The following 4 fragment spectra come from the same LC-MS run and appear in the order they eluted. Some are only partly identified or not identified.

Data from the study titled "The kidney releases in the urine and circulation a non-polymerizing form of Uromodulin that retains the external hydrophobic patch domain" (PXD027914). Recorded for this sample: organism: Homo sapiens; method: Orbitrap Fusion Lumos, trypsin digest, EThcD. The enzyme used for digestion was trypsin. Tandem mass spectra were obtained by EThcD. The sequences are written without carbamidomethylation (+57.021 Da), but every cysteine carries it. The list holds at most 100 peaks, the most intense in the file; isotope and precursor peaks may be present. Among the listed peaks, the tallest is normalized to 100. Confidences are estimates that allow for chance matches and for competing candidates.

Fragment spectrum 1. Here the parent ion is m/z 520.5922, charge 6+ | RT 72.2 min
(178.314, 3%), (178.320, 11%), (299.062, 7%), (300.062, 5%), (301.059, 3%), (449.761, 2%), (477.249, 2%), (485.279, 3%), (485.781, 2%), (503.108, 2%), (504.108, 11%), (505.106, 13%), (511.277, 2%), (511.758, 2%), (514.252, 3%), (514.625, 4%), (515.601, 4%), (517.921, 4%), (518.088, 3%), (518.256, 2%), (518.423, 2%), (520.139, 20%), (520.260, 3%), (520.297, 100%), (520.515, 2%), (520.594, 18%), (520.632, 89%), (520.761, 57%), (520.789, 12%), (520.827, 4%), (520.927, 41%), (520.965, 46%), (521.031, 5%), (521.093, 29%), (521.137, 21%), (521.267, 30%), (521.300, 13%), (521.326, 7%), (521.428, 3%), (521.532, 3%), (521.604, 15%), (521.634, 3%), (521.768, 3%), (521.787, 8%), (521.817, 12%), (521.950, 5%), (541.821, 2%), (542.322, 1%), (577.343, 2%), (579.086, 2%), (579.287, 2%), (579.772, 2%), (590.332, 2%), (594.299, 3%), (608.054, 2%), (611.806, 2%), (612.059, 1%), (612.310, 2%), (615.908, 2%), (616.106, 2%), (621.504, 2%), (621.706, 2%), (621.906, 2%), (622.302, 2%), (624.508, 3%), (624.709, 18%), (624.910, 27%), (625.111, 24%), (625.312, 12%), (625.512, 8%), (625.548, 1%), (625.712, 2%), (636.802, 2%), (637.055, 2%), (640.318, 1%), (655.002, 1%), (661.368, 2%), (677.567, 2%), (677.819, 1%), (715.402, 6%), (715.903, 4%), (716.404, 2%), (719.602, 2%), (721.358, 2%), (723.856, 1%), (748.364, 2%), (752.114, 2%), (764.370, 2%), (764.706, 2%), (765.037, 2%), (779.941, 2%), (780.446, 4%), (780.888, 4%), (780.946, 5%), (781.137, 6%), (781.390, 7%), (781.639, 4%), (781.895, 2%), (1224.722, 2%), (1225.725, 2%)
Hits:
#1 VEAFNNAQEHFVSHVHVGAAEDHYLAVK 0.90
Chemical formula: C140H204N40O42; Bond coverage: 4 of 27
Marked peaks: 520.59 parent(6+), 520.76 parent(6+) 13C, 520.93 parent(6+) 13C2, 521.09 parent(6+) 13C3, 577.34 z5, 579.29 z11(2+), 624.51 parent(5+), 721.36 c20(3+), 764.37 c21(3+), 764.71 c21(3+) 13C, 765.04 c21(3+) 13C2

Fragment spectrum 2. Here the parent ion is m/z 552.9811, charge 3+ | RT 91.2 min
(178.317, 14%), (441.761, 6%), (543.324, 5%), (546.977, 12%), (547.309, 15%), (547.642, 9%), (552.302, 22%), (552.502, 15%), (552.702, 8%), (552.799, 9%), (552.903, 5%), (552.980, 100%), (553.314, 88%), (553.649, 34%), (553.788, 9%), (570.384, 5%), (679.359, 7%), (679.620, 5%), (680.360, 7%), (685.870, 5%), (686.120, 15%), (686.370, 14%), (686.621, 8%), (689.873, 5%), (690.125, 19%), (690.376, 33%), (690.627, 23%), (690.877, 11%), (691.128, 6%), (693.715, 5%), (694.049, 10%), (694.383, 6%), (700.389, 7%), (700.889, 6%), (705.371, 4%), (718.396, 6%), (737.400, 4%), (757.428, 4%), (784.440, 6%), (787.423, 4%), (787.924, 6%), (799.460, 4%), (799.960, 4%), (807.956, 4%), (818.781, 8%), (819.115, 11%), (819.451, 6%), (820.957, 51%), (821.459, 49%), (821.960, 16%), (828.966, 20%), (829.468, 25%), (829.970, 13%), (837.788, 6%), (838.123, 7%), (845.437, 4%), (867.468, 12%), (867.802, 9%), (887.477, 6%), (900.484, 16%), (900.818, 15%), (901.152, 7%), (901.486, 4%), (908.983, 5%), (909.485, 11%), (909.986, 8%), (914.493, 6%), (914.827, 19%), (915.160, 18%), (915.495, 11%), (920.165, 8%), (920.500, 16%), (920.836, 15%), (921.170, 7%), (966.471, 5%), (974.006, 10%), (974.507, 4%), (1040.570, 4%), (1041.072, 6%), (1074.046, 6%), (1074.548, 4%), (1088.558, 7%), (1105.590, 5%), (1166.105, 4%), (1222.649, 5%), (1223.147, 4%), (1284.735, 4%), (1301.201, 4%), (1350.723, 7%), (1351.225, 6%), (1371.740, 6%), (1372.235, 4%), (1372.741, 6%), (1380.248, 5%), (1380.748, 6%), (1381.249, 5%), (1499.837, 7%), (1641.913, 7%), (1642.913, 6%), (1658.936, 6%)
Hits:
#1 QLDELSGGAISAVLKR 0.50
#2 QLDELSGGALSAVLKR 0.50
Marked peaks, taking the likeliest candidate: 546.98 parent-H2O(3+), 547.31 parent-NH3(3+), 547.64 parent-NH3(3+) 13C, 552.98 parent(3+), 553.31 parent(3+) 13C, 553.65 parent(3+) 13C2, 570.38 z5, 700.39 z14(2+), 700.89 z14(2+) 13C, 828.97 parent(2+), 829.47 parent(2+) 13C, 829.97 parent(2+) 13C2, 1088.56 c11, 1284.74 z13, 1371.74 c14, 1372.74 c14 13C, 1499.84 c15

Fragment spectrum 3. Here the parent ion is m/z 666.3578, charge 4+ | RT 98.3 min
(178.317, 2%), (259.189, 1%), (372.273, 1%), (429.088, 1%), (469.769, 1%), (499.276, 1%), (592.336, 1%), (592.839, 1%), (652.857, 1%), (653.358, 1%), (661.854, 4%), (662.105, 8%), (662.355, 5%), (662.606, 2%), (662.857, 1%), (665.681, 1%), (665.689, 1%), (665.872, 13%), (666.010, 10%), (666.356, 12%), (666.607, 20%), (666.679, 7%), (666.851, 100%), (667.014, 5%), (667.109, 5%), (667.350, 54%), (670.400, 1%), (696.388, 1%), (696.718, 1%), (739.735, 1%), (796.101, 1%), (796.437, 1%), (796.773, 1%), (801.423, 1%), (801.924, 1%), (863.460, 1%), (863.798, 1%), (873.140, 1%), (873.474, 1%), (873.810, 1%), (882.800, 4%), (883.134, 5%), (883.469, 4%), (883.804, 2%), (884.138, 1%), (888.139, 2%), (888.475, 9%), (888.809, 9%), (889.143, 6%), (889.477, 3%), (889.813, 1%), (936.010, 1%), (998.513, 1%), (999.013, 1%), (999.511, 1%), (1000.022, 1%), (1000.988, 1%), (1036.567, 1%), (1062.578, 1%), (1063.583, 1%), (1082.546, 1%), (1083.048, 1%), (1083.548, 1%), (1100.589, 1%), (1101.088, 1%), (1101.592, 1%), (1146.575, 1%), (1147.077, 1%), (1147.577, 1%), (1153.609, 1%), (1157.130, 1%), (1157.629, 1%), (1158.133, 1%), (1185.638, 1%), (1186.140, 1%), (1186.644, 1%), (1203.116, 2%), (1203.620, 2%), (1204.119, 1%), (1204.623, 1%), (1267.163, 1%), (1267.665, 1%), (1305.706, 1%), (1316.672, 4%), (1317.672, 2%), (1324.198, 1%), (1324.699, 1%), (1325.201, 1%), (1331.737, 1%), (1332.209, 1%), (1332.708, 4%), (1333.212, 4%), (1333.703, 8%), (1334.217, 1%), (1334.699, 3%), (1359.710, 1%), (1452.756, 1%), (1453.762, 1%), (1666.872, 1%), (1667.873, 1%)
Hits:
#1 EFGLEVTAVVEPAHGIEPSPSQLKK 0.99
Chemical formula: C120H192N30O38; Bond coverage: 12 of 24
Marked peaks: 259.19 z2, 372.27 z3, 499.28 z9(2+), 592.34 y11(2+), 592.84 y11(2+) 13C, 652.86 z12(2+), 653.36 z12(2+) 13C, 661.85 parent-H2O(4+), 662.11 parent-NH3(4+), 662.36 parent-NH3(4+) 13C, 662.61 parent-NH3(4+) 13C2, 662.86 parent-NH3(4+) 13C3, 666.36 parent(4+), 666.61 parent(4+) 13C, 696.39 y13(2+), 796.10 y23(3+), 796.44 y23(3+) 13C, 796.77 y23(3+) 13C2, 801.42 z15(2+), 801.92 z15(2+) 13C, 888.14 parent(3+), 936.01 z18(2+), 1062.58 c10, 1063.58 c10 13C, 1082.55 c21(2+), 1083.05 c21(2+) 13C, 1083.55 c21(2+) 13C2, 1100.59 z21(2+), 1101.09 z21(2+) 13C, 1101.59 z21(2+) 13C2, 1146.58 c22(2+), 1147.08 c22(2+) 13C, 1147.58 c22(2+) 13C2, 1157.13 z22(2+), 1157.63 z22(2+) 13C, 1158.13 z22(2+) 13C2, 1185.64 z23(2+), 1186.14 z23(2+) 13C, 1186.64 z23(2+) 13C2, 1203.12 c23(2+), 1203.62 c23(2+) 13C, 1204.12 c23(2+) 13C2, 1204.62 c23(2+) 13C3, 1305.71 z12+H, 1359.71 c13, 1666.87 c16, 1667.87 c16 13C

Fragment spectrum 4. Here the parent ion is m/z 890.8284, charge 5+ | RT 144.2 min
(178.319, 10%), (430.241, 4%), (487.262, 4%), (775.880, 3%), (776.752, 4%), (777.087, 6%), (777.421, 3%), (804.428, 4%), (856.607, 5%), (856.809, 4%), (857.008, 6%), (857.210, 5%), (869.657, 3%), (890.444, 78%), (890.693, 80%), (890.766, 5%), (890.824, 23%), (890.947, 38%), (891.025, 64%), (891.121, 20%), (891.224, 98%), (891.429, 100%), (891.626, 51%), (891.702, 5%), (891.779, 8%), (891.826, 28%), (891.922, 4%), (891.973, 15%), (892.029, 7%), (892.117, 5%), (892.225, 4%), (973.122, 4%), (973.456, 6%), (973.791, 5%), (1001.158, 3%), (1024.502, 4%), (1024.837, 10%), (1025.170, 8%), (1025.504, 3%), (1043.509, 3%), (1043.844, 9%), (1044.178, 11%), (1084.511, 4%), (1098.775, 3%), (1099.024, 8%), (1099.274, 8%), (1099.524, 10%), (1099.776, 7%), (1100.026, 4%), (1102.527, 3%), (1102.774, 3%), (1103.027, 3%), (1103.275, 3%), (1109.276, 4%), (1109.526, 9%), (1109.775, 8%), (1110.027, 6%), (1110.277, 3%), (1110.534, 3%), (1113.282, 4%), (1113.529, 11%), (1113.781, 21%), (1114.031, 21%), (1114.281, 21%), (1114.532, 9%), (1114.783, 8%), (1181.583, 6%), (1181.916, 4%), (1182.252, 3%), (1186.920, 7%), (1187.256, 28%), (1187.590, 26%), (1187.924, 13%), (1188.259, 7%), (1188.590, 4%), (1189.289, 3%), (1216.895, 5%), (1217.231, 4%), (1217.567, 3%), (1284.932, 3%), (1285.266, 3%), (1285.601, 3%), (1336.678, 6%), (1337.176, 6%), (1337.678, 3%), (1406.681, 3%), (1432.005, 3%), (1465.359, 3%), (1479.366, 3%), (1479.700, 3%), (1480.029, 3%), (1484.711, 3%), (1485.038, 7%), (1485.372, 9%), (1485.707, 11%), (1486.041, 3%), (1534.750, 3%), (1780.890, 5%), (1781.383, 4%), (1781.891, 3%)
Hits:
#1 TAPTAIMTDWVTTQKPADDFFVLDECELRDTHEDGGIVR 0.90
Chemical formula: C193H297N51O66S2; Bond coverage: 2 of 38
Marked peaks: 804.43 c8, 890.82 parent(5+), 891.03 parent(5+) 13C, 891.22 parent(5+) 13C2, 891.43 parent(5+) 13C3, 973.12 z25(3+), 973.46 z25(3+) 13C, 973.79 z25(3+) 13C2, 1113.28 parent(4+), 1113.53 parent(4+) 13C, 1113.78 parent(4+) 13C2, 1114.03 parent(4+) 13C3, 1534.75 c14